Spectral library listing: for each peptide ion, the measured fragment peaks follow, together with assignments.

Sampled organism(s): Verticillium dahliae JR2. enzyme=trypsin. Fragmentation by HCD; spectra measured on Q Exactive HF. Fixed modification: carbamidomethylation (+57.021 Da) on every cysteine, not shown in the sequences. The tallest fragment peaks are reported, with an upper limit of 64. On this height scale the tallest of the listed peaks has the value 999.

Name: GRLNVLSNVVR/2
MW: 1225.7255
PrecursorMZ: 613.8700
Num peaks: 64
86.097 347 imm L/I
87.056 41 imm N
101.071 42
102.055 48
110.072 129
112.087 48 imm R-NH3
115.087 44
120.081 257
129.102 262
130.087 41
136.076 663
143.118 50
153.459 108
153.475 128
153.585 63
153.599 63
155.081 105
158.093 123 y(1)-NH3
169.098 46
171.113 47
172.109 43
175.119 989 y(1)
186.124 56
195.076 132
197.104 359 b(2)-NH3
204.134 63
213.086 190
214.129 135 b(2)
226.119 171
227.114 60
249.158 52
257.161 151 y(2)-NH3
305.162 111
310.187 113 b(3)-NH3
325.187 52
327.209 65 b(3)
328.113 54
372.224 142
424.232 46 b(4)-NH3
441.196 53
540.327 49 b(5)
559.309 154
574.334 281 y(5)
577.258 50
581.286 999
587.268 41
596.349 126
604.865 150 p-H2O^2+
605.362 186 p-NH3^2+
653.409 56 b(6)
666.306 317
687.416 377 y(6)
722.378 177
786.483 66 y(7)
793.413 208
854.480 214 b(8)
864.447 182
876.418 46
900.528 149 y(8)
925.553 55 a(9)
953.545 255 b(9)
1013.608 268 y(9)
1024.627 168 a(10)
1052.613 264 b(10)
How sure: 0.99